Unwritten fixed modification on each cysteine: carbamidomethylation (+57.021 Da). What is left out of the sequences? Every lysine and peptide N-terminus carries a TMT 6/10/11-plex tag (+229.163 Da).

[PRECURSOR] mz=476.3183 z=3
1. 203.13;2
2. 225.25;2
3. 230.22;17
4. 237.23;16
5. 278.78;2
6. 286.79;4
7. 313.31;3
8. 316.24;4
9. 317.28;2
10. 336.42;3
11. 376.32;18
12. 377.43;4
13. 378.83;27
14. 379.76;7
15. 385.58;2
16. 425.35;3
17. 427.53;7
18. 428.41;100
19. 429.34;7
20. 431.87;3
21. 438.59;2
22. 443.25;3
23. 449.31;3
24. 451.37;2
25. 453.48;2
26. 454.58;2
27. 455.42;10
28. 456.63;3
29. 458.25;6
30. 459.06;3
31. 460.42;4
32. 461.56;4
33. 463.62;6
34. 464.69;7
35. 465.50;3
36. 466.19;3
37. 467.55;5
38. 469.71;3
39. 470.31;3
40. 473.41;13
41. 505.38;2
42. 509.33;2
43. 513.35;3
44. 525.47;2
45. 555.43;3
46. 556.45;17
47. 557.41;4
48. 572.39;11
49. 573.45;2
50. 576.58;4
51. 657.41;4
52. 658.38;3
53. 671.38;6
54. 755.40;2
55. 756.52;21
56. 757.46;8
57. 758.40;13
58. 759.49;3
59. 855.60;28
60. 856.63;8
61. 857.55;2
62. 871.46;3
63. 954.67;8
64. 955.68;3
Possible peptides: {"LQSVVVVPK": "99%"}
Elemental formula: C61[13C]8H121N13[15N]2O16
Explained intensity: 59%
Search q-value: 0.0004
Observed mass: 1425.933 Da
Peak annotations:
  376.32 y1
  473.41 y2
  237.23 y2^2
  572.39 y3
  336.42 y4^2
  657.41 b4
  756.52 b5
  378.83 b5^2
  855.60 b6
  428.41 b6^2
  954.67 b7
  455.42 y2-H2O
  555.43 y3-NH3
  377.43 y1 13C
  573.45 y3 13C
  757.46 b5 13C
  856.63 b6 13C
  955.68 b7 13C

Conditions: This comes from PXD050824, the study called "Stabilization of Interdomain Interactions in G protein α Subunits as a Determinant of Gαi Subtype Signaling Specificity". The origin of the sample is Homo sapiens. The enzyme used for digestion was trypsin. These are CID spectra acquired on Orbitrap Fusion. Fragments were measured at unit resolution, so match them within 0.5 m/z.